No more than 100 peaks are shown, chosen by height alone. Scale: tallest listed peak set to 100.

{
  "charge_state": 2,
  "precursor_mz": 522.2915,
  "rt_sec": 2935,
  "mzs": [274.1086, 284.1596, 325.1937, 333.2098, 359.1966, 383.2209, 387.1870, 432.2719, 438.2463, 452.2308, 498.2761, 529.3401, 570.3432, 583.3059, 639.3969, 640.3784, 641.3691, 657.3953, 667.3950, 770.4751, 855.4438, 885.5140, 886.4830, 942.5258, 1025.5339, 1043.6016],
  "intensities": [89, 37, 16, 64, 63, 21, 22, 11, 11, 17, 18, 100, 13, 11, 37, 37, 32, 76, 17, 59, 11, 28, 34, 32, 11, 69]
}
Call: TGDIQPVSVK
Posterior probability: 99%
Modifications: none; Matched intensity: 58%; Cleavages seen: 6 of 9; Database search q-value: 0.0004; Neutral mass: 1042.568 Da; Order not fixed by the main ion series: P6-V7, S8-K10
Fragment matches:
- 274.1086: b3
- 284.1596: int. PVS
- 333.2098: y3
- 387.1870: b4
- 529.3401: y5
- 640.3784: y6-NH3
- 657.3953: y6
- 770.4751: y7
- 885.5140: y8
- 942.5258: y9

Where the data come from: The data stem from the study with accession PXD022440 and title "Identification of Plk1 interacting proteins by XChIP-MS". The material is from Xenopus laevis. The sample: material: chromatin immunoprecipitate from sperm nuclei replicated in egg extract; extract: formaldehyde cross-linked chromatin immunoprecipitation, in-gel tryptic digest. Digestion enzyme: trypsin. Note that the instrument was TripleTOF 4600.